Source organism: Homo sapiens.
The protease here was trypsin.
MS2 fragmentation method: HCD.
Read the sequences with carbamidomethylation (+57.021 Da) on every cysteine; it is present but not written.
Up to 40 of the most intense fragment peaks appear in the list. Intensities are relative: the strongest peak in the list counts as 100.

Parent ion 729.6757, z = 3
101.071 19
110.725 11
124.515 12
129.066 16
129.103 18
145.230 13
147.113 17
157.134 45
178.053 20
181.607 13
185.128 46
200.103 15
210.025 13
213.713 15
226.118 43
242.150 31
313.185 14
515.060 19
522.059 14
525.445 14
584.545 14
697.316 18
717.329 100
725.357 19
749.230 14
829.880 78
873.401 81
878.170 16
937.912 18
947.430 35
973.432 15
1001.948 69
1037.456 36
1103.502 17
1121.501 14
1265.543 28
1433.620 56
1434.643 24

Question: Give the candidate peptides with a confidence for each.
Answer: IAGAESPQPASGSSPSEEDRSK (confidence 0.99)

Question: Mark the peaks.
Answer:
101.071,imm(Q)
129.066,AG internal
129.103,y1-18
147.113,y1
157.134,a2
185.128,b2
200.103,AGA internal
226.118,PQ internal
242.150,b3
313.185,b4
717.329,y14^2
829.880,y16^2
873.401,y17^2
937.912,y18^2
947.430,y8
973.432,y19^2
1001.948,y20^2
1037.456,y21^2
1103.502,y10-18
1121.501,y10
1265.543,y12
1433.620,y14

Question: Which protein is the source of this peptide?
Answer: Protein kinase C epsilon type (PRKCE, Q02156), residues 324 to 345.

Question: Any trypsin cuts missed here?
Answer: Cleavage did not occur after R20; the total is 1.

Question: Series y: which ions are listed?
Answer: y1, y8, y10, y12, y14, y16, y17, y18, y19, y20 and y21.

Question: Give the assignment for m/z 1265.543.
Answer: The annotation at m/z 1265.543 is y12, which stands for the last 12 residues (SGSSPSEEDRSK), charge 1+.